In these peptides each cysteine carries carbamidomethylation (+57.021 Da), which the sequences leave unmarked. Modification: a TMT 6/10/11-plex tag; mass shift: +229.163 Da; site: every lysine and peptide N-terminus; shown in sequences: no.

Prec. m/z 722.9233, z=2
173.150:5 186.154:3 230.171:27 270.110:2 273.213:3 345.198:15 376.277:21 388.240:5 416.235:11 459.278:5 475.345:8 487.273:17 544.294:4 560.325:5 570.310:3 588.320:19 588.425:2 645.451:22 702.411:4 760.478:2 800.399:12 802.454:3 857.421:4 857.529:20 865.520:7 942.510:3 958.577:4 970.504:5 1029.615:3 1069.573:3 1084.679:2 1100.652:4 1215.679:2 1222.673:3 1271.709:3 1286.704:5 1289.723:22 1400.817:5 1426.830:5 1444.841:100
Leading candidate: DAATPDGLVK (0.99)
Modifications: only the fixed ones
Chemical formula: C58[13C]8H111N13[15N]2O20
Matched intensity: 81%
Bonds covered: 9 of 9
Organism: Cupriavidus necator
Observed mass: 1443.832 Da
Order not shown by the fragments: none
Fragment matches: {"376.277": "y1", "475.345": "y2", "588.425": "y3", "645.451": "y4", "760.478": "y5", "857.529": "y6", "958.577": "y7", "1029.615": "y8", "1100.652": "y9", "345.198": "b1", "416.235": "b2", "487.273": "b3", "588.320": "b4", "800.399": "b6", "857.421": "b7", "970.504": "b8", "1069.573": "b9", "570.310": "b4-H2O", "388.240": "a2", "459.278": "a3", "560.325": "a4", "942.510": "a8", "1444.841": "precursor", "270.110": "internal PDG", "230.171": "tag ion"}

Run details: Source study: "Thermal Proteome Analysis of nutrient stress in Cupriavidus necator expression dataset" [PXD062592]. organism=Cupriavidus necator H16. Recorded for this sample: strain: H16; material: cells. Protease used: trypsin. For these measurements the instrument was Q Exactive. Processing: isotope clusters collapsed and converted to charge 1; other peaks left as measured.